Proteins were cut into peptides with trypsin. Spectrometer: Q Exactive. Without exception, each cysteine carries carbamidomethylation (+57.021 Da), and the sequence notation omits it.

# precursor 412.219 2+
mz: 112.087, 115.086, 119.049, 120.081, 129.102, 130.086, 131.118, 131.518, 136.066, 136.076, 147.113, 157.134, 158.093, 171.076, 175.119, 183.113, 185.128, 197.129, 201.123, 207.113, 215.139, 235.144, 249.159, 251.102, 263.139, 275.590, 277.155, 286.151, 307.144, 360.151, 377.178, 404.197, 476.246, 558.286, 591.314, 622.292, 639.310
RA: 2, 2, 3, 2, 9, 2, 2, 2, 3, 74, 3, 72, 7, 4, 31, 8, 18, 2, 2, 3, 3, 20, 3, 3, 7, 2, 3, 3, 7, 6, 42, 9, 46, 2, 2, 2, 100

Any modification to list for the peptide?
Nope.

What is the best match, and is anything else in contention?
ALYVSDR - strong

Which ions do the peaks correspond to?
112.087 Imm-R-NH3, 136.076 Imm-Y, 157.134 a2, 158.093 y1-NH3, 175.119 y1, 185.128 b2, 235.144 int(YV-CO), 249.159 int(LY-CO), 263.139 int(YV), 277.155 int(LY), 360.151 y3-NH3, 377.178 y3, 476.246 y4, 639.310 y5